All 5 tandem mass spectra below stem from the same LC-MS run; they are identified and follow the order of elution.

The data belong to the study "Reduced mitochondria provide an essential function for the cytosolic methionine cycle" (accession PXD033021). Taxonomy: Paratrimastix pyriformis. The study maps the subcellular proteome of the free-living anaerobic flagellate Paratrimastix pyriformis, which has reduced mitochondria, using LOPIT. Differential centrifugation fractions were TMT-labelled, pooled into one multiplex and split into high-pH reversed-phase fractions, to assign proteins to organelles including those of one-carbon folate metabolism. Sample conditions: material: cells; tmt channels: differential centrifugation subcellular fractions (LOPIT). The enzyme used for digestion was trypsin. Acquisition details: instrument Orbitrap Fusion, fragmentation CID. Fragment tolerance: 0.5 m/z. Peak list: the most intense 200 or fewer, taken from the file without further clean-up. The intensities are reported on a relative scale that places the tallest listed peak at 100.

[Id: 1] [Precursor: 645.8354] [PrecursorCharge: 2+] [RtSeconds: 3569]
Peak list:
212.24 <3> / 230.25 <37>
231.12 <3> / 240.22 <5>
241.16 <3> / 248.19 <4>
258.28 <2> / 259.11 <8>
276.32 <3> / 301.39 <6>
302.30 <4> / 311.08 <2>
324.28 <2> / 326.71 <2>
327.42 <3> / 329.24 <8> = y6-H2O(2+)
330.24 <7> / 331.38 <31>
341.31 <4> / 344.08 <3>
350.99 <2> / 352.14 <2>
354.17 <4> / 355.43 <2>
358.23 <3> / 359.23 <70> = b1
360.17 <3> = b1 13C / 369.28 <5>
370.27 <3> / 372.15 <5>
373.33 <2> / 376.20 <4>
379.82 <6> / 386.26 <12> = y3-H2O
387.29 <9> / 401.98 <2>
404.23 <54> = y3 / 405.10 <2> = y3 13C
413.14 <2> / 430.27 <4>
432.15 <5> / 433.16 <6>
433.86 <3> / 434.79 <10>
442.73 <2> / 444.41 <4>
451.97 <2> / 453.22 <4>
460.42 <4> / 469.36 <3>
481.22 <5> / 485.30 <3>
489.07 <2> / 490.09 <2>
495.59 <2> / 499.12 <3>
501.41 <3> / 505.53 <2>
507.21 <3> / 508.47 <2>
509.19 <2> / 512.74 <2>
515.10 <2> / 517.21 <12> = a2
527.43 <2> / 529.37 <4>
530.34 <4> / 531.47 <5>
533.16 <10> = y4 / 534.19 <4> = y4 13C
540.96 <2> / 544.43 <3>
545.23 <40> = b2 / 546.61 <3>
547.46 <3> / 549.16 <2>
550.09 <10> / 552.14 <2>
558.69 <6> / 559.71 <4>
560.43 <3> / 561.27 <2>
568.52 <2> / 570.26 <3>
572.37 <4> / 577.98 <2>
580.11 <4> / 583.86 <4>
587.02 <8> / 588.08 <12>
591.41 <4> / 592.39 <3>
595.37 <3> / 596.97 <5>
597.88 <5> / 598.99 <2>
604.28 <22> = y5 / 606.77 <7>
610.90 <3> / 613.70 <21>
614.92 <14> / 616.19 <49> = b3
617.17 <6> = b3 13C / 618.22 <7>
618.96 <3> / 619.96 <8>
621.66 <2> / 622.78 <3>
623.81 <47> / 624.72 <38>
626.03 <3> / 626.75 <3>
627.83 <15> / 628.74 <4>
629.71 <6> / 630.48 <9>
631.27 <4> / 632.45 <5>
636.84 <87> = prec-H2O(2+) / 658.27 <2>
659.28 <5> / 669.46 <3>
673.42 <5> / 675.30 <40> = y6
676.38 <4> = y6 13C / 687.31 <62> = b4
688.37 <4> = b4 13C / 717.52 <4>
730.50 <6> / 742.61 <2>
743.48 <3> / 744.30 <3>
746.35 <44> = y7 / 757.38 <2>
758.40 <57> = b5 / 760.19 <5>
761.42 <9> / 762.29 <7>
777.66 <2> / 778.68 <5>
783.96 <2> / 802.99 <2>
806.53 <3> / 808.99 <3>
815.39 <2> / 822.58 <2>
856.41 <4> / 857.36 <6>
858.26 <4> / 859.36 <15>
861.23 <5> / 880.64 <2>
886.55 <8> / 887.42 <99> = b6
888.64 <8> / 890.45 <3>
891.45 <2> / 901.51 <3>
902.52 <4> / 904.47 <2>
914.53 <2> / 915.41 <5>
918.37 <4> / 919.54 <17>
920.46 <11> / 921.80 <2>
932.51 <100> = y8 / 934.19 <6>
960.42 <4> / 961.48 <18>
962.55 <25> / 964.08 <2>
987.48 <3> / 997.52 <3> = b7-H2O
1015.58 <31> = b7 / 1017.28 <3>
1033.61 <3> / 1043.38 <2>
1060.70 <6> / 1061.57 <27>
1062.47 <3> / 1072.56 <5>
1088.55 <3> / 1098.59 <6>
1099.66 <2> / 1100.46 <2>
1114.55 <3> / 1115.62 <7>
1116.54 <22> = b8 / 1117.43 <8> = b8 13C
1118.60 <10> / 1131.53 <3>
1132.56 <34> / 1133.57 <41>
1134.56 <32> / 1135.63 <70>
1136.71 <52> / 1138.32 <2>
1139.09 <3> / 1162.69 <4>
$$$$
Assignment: [TMT6plex]-EWAAAEQTR - 0.99

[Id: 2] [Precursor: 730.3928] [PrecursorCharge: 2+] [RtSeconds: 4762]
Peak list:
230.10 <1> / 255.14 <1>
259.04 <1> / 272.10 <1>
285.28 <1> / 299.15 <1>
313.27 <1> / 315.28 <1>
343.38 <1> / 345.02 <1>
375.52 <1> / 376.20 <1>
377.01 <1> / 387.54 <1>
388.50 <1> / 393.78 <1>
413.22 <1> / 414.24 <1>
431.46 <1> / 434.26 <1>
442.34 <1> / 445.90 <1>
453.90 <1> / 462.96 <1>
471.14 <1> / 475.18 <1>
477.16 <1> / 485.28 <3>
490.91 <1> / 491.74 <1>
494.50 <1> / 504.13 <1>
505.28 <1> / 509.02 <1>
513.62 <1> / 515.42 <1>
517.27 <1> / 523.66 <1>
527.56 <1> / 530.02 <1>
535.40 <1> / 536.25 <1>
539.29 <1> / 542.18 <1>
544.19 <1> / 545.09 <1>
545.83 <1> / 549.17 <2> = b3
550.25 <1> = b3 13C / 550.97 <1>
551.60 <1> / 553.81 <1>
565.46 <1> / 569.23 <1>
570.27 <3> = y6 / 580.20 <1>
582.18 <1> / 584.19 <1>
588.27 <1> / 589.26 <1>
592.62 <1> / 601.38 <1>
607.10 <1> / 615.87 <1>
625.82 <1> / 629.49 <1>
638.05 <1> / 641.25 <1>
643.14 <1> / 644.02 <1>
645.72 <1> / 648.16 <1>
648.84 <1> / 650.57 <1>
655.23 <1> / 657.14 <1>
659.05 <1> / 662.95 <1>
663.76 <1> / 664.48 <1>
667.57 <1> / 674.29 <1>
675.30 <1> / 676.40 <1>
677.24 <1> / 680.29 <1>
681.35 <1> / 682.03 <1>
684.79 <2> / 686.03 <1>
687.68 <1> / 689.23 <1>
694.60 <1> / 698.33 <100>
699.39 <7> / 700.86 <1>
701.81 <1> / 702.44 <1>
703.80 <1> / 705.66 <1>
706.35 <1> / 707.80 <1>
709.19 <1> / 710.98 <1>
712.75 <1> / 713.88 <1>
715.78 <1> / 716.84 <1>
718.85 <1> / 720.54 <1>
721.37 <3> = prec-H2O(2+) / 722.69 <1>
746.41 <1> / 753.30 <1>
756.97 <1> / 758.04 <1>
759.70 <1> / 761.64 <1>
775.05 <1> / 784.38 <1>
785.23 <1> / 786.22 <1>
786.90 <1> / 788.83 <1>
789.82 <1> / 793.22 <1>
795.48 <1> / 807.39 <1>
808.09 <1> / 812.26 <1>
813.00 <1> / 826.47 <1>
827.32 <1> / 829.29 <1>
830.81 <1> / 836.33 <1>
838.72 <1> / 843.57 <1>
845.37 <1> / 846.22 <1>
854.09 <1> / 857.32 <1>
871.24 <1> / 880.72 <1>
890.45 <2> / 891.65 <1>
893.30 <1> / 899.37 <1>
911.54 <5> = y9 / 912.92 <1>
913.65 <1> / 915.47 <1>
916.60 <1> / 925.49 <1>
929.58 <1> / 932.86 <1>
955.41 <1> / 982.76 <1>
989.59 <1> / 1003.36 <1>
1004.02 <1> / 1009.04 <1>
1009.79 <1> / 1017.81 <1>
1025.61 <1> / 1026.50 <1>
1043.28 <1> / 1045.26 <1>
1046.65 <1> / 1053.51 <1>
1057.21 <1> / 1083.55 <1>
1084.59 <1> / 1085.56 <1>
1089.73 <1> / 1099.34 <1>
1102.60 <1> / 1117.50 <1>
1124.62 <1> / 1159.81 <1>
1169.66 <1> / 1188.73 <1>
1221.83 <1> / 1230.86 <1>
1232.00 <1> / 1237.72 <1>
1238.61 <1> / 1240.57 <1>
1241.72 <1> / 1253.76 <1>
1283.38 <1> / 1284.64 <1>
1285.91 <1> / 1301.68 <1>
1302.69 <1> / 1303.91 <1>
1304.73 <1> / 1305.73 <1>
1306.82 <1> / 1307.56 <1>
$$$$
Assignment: [TMT6plex]-M[Oxidation]GDVLEVGAAPR - 0.90

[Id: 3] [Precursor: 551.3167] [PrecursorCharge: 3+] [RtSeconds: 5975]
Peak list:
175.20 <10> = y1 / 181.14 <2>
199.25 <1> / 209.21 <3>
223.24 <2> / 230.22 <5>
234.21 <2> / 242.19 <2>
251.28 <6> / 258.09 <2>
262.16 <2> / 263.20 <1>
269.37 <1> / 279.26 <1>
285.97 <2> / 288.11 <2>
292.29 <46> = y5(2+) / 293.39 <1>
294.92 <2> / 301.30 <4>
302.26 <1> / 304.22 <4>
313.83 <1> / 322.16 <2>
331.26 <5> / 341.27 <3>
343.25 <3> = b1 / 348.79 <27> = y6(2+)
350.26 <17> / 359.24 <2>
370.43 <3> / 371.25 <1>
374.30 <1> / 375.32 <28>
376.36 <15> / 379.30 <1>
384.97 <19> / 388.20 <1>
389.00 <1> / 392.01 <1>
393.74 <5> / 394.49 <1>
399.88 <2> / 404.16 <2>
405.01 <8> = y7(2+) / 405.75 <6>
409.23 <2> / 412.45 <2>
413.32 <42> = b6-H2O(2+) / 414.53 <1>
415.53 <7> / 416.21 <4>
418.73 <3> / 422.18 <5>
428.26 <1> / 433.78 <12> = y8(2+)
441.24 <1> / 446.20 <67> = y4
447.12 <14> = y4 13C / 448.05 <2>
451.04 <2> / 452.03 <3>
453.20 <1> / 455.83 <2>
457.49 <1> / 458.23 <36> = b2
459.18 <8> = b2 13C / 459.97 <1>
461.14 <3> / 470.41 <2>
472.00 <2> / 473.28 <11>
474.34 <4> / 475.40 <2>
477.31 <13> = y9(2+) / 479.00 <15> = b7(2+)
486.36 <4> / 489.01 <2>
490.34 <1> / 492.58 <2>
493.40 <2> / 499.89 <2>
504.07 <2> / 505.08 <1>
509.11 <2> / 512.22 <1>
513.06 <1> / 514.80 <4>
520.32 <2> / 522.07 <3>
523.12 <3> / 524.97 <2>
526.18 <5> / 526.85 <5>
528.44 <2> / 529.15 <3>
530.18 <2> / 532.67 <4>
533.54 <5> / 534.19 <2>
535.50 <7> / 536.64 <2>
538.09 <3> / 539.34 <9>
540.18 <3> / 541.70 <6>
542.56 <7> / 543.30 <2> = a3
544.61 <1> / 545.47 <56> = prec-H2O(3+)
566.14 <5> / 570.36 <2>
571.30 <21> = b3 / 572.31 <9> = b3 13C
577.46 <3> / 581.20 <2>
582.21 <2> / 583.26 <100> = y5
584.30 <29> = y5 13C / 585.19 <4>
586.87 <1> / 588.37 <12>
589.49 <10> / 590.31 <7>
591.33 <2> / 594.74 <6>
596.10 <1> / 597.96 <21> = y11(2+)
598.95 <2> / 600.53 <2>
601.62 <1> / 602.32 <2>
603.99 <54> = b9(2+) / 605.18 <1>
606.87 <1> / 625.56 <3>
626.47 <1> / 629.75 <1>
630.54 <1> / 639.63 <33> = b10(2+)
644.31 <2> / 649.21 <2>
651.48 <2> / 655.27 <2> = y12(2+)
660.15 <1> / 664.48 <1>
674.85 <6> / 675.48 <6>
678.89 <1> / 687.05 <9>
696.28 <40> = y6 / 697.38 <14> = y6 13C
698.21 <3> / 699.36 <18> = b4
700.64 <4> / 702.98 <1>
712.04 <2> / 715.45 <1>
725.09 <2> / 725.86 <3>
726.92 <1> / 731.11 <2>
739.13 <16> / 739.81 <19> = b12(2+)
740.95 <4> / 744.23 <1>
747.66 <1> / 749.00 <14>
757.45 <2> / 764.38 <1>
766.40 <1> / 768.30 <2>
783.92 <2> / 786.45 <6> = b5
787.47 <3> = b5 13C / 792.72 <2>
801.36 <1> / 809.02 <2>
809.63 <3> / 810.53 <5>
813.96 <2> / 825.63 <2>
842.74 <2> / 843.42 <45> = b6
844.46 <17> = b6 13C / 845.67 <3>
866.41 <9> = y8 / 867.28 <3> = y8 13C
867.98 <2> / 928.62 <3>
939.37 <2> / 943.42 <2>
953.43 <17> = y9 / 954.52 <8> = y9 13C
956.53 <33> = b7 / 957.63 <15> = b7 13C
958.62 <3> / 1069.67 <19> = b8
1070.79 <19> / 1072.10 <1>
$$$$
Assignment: [TMT6plex]-LDLQSGLLHAAER - 0.99

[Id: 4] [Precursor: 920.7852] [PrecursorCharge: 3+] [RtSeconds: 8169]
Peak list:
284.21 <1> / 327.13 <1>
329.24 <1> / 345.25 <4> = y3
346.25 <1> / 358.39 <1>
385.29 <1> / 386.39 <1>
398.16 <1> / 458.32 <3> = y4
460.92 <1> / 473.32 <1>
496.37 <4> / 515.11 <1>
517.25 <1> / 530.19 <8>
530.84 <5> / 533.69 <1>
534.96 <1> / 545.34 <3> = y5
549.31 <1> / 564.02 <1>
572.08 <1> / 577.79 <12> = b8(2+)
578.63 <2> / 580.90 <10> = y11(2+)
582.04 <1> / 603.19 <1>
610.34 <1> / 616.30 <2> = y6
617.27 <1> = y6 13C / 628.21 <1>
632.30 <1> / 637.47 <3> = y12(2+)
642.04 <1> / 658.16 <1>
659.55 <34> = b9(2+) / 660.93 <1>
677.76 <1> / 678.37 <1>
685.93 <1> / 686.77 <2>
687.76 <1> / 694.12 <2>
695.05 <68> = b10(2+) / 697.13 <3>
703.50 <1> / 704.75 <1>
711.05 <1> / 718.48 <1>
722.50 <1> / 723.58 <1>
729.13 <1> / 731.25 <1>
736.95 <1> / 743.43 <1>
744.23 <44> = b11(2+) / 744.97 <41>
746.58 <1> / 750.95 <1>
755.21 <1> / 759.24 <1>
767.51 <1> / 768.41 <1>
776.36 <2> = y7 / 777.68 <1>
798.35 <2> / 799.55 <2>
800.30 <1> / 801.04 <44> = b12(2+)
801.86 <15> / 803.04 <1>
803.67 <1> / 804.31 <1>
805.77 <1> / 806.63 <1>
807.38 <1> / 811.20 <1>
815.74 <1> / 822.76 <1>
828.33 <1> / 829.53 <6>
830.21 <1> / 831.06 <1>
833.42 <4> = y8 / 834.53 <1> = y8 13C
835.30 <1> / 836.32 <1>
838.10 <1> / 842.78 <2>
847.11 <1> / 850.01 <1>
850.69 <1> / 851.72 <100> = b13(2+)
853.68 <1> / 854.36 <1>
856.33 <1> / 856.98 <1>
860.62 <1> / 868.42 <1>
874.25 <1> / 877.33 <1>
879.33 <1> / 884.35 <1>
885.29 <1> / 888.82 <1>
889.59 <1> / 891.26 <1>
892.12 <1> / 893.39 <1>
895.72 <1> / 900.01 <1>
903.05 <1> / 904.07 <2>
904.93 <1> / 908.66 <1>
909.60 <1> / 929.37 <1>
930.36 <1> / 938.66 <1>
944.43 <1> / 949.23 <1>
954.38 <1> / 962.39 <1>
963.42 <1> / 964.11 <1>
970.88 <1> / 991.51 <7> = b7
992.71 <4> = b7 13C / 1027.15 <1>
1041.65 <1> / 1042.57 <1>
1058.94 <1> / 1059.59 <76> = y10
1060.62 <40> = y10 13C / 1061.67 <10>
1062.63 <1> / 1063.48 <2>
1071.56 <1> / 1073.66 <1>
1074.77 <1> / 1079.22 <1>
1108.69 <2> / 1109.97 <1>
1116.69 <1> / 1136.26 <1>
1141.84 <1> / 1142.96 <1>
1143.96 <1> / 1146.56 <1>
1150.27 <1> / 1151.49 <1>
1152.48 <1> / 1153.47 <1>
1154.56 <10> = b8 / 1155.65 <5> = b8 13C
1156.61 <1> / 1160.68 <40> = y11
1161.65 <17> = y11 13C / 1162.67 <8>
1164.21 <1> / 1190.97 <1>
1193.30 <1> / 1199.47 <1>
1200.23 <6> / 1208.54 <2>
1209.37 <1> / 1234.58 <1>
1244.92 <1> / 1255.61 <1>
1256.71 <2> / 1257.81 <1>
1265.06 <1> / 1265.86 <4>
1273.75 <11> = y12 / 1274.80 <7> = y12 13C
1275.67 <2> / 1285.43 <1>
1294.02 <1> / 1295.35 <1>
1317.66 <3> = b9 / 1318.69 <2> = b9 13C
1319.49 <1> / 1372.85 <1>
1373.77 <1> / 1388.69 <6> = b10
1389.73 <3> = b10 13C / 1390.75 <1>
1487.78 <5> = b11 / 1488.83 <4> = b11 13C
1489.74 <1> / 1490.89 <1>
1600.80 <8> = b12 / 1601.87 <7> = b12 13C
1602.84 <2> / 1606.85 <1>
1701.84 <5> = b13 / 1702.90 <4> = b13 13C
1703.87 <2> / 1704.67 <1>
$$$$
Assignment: [TMT6plex]-VGMC[Carbamidomethyl]ENAYYAVITPEGC[Carbamidomethyl]ASILGR - 0.99

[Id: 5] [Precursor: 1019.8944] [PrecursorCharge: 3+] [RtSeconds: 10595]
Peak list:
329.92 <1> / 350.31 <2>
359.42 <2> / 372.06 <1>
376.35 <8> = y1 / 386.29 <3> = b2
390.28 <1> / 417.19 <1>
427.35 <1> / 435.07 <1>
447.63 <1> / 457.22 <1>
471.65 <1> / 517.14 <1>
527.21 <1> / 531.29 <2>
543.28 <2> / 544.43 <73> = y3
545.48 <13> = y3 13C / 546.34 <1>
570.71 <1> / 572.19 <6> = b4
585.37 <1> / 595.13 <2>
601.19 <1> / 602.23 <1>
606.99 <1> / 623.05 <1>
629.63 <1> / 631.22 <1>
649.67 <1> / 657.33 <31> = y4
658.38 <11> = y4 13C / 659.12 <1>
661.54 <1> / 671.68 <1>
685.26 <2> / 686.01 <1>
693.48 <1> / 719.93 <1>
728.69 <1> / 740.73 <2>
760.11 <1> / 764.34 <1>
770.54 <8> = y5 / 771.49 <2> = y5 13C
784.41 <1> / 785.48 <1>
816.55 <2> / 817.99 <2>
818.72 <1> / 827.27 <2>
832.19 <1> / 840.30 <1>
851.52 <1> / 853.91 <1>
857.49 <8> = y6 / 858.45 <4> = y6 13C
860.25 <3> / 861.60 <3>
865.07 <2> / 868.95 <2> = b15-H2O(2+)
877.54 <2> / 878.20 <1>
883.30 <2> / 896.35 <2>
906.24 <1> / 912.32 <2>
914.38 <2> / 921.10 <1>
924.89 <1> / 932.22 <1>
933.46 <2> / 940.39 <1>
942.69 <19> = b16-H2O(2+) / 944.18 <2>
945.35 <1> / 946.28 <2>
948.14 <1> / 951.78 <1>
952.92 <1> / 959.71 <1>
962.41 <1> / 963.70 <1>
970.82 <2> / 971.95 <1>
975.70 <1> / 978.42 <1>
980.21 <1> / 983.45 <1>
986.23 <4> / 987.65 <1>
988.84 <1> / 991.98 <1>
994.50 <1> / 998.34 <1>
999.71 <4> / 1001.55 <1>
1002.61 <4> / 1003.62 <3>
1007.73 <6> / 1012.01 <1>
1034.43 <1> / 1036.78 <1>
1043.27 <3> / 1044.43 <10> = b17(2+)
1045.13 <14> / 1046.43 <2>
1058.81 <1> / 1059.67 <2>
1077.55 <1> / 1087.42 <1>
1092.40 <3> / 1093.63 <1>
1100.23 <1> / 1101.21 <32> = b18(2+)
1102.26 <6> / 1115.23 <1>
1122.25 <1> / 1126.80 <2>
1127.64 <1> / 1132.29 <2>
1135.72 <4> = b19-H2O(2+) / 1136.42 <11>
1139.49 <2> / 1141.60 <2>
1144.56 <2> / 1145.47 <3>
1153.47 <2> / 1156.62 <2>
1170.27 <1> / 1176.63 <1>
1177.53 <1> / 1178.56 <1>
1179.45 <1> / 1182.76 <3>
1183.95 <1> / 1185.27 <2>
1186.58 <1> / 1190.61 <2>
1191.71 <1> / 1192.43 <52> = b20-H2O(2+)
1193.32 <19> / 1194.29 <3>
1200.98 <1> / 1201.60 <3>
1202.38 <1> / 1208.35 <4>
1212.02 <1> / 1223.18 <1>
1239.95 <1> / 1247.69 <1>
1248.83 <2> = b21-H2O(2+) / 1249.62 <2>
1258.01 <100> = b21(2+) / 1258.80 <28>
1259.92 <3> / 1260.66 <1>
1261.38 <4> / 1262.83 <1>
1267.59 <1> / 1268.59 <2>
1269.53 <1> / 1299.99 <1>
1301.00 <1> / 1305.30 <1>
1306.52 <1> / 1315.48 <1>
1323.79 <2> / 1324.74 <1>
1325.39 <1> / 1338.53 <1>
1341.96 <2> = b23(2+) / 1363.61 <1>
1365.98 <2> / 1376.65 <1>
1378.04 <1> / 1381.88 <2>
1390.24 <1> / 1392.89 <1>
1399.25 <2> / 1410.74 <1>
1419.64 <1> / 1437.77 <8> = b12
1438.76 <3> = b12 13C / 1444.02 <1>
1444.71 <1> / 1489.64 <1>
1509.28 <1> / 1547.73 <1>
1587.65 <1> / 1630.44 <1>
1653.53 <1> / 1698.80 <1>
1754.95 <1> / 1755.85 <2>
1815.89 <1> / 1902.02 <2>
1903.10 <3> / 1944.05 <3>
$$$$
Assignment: [TMT6plex]-GVGEPLNDQQGIDTTFWLSLIPAK[TMT6plex] - 0.99